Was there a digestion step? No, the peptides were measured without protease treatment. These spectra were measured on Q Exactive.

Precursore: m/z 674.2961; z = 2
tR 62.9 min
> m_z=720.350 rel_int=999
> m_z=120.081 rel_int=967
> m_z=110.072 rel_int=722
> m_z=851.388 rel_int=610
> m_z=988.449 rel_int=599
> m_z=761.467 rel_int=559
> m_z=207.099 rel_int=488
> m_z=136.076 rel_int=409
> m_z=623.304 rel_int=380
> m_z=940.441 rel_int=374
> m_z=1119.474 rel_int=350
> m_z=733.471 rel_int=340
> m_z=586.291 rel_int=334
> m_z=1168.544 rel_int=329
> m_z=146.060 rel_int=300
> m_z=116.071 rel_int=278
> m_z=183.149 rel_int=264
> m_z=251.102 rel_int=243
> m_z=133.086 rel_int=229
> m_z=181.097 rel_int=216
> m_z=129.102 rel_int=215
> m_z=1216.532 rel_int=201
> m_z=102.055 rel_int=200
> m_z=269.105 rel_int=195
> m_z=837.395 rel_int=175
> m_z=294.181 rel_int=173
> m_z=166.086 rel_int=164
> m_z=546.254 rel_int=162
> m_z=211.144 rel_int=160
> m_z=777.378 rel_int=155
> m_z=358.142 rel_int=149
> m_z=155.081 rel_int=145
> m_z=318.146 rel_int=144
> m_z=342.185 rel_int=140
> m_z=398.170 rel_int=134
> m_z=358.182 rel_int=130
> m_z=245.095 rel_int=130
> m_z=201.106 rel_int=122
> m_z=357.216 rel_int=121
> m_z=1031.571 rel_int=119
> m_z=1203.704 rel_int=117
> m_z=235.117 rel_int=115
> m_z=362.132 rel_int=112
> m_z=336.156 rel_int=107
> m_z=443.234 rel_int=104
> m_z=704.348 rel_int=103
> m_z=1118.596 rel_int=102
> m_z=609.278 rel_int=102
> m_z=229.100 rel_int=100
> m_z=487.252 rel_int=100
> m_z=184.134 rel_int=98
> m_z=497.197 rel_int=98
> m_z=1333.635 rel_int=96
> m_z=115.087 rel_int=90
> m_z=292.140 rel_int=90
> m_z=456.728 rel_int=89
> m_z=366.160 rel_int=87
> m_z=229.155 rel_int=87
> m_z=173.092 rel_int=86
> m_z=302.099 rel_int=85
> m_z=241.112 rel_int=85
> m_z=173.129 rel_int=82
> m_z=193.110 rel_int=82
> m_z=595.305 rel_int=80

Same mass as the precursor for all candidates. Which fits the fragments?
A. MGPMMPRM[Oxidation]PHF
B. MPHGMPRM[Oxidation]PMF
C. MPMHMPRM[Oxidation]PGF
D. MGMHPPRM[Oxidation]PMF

MPMHMPRM[Oxidation]PGF (C).

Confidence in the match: probable
Close rivals: MPMHMPRMP[Oxidation]GF [unlikely]
Peak annotations under the best match: 166.09 y1+ +F, 623.30 y5+, 720.35 y6+ +P, 851.39 y7+ +M, 988.45 y8+ +H, 1119.47 y9+ +M, 1216.53 y10+ +P, 229.10 b2+ +MP, 497.20 b4+ +MH, 201.11 a2+, 366.16 internal PMH, 110.07 immonium H, 120.08 immonium F